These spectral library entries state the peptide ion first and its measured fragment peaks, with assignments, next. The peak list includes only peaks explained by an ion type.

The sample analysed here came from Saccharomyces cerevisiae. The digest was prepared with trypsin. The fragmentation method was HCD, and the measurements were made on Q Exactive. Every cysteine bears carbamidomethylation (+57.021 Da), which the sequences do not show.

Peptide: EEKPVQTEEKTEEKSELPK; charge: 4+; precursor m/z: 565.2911
[185.09,9] [b3-H2O^2]
[231.10,6] [a2]
[244.17,15] [y2]
[415.73,10] [y7^2]
[466.23,7] [b4-H2O]
[516.60,9] [y13^3]
[522.27,5] [y9-NH3^2]
[560.79,100] [parent-H2O^4]
[561.04,90] [parent-NH3^4]
[573.33,10] [y5]
[624.66,16] [y16^3]
[659.35,13] [y11^2]
[667.36,8] [y17^3]
[693.36,5] [b6-H2O]
[723.88,5] [y12^2]
[765.39,5] [y13-H2O^2]
[765.89,5] [y13-NH3^2]
[774.39,24] [y13^2]
[838.42,7] [y14^2]
Posterior probability: 99%

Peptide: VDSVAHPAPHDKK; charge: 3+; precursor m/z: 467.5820
[110.07,56] [immonium H]
[129.10,83] [y1-H2O]
[130.09,19] [y1-NH3]
[141.10,19] [internal PA-CO]
[147.11,31] [y1]
[169.10,26] [internal PA]
[187.11,37] [a2]
[203.06,6] [internal DS]
[209.10,14] [internal AH]
[215.10,40] [b2]
[253.09,7] [internal HD]
[258.15,9] [internal SVA]
[275.21,33] [y2]
[284.13,11] [b3-H2O]
[390.24,7] [y3]
[395.20,10] [internal SVAH]
[396.72,8] [y7^2]
[465.25,26] [y8^2]
[478.24,9] [internal PHDK]
[500.77,9] [y9^2]
[550.31,7] [y10^2]
[585.31,14] [y11-NH3^2]
[593.82,69] [y11^2]
[624.34,21] [y5]
[642.32,28] [y12-H2O^2]
[651.33,100] [y12^2]
[792.44,78] [y7]
Posterior probability: 99%

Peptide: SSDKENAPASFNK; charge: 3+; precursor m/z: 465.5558
[102.06,20] [immonium E]
[120.08,8] [immonium F]
[129.10,100] [y1-H2O]
[130.09,18] [y1-NH3]
[147.08,10] [a2]
[147.11,39] [y1]
[175.07,11] [b2]
[244.13,11] [y2-NH3]
[261.15,12] [y2]
[332.18,31] [y6^2]
[495.25,17] [y4]
[566.30,28] [y5]
[661.28,17] [b6]
[663.35,49] [y6]
[732.31,10] [b7]
Posterior probability: 99%

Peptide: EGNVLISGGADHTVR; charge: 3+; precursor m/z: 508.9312
[110.07,3] [immonium H]
[169.06,12] [b2-H2O]
[173.13,11] [internal IS-CO]
[175.12,12] [y1]
[183.11,4] [internal IS-H2O]
[185.17,11] [internal VL-CO]
[186.12,8] [internal NV-CO]
[187.07,3] [b2]
[199.18,45] [internal LI-CO]
[201.12,8] [internal IS]
[213.16,12] [internal VL]
[214.12,3] [internal NV]
[227.18,15] [internal LI]
[283.10,43] [b3-H2O]
[301.11,19] [b3]
[338.18,4] [internal HTV]
[372.19,8] [a4]
[375.24,6] [y3]
[378.19,9] [y7^2]
[382.17,25] [b4-H2O]
[400.18,5] [b4]
[406.70,27] [y8^2]
[441.21,9] [y9-H2O^2]
[450.22,100] [y9^2]
[495.26,6] [b5-H2O]
[497.76,6] [y10-H2O^2]
[503.25,4] [parent-NH3^3]
[506.76,41] [y10^2]
[512.30,14] [y4]
[554.30,4] [y11-H2O^2]
[563.31,25] [y11^2]
[627.32,8] [y5]
[698.36,3] [y6]
[755.38,7] [y7]
[812.40,21] [y8]
[899.43,62] [y9]
[1012.52,6] [y10]
Posterior probability: 99%